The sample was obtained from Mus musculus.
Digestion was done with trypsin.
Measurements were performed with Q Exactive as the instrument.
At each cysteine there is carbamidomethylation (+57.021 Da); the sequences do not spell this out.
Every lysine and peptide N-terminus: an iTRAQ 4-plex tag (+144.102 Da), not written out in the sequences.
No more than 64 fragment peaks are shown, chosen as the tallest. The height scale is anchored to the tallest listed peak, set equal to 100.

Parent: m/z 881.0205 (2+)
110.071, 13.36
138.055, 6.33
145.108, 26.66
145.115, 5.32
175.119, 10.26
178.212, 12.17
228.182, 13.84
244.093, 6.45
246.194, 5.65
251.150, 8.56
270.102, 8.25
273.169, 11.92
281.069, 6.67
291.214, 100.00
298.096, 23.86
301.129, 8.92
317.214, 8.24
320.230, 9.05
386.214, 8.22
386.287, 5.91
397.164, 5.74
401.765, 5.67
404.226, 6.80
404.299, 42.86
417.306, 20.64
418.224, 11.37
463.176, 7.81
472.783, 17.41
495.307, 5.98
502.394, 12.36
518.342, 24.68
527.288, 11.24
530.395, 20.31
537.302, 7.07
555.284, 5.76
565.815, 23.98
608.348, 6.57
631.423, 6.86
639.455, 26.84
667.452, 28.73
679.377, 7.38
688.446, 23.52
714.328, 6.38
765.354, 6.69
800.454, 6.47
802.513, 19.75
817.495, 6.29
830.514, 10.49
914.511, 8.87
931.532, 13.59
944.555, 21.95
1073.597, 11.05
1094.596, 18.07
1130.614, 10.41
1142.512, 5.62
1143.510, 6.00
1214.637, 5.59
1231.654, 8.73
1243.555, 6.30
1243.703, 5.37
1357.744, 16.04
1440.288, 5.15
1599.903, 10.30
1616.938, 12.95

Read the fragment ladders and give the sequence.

Precursor record: m/z 881.0205 | charge 2+ | neutral mass 1760.026 Da.

The y series goes from the C-terminus, and its starting value is water plus a proton (19.018):
y1 291.214: +272.196 = K(+144.10)
y2 404.299: +113.085 = L/I
y3 518.342: +114.043 = N
y4 631.423: +113.081 = L/I
y5 688.446: +57.023 = G
y6 817.495: +129.049 = E
y7 931.532: +114.037 = N
y8 1094.596: +163.064 = Y
y9 1231.654: +137.058 = H
End of the y ladder to MH+: 529.38 = a gap that may be K(+144.10) + L/I, after taking off the terminal +144.10 (this step gives no order)

b-ion ladder, read starting at the N-terminus, from a single proton (1.007):
b1 417.306: +416.299 = K(+144.10) with the terminal +144.10
b2 530.395: +113.089 = L/I
b3 667.452: +137.057 = H
b4 830.514: +163.062 = Y
b5 944.555: +114.041 = N
b6 1073.597: +129.042 = E
b7 1130.614: +57.017 = G
b8 1243.703: +113.089 = L/I
b9 1357.744: +114.041 = N
From: last b ion; to: whole peptide (MH+ - H2O); difference: 385.28 = a gap that may be K(+144.10) + L/I (this step gives no order)

The match is the peptide KLHYNEGLNIK. Its calculated mass is 1760.031 Da. Note that the steps do not separate L from I.

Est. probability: 0.99
Explained peaks: 110.071 -> H immonium | 145.108 -> cleaved tag | 244.093 -> int NE | 251.150 -> int LH | 291.214 -> y1 | 301.129 -> int HY | 386.287 -> y2-18 | 404.299 -> y2 | 417.306 -> b1 | 472.783 -> b5^2 | 502.394 -> a2 | 518.342 -> y3 | 530.395 -> b2 | 537.302 -> b6^2 | 565.815 -> b7^2 | 631.423 -> y4 | 639.455 -> a3 | 667.452 -> b3 | 679.377 -> b9^2 | 688.446 -> y5 | 802.513 -> a4 | 817.495 -> y6 | 830.514 -> b4 | 914.511 -> y7-17 | 931.532 -> y7 | 944.555 -> b5 | 1073.597 -> b6 | 1094.596 -> y8 | 1130.614 -> b7 | 1214.637 -> y9-17 | 1231.654 -> y9 | 1243.703 -> b8 | 1357.744 -> b9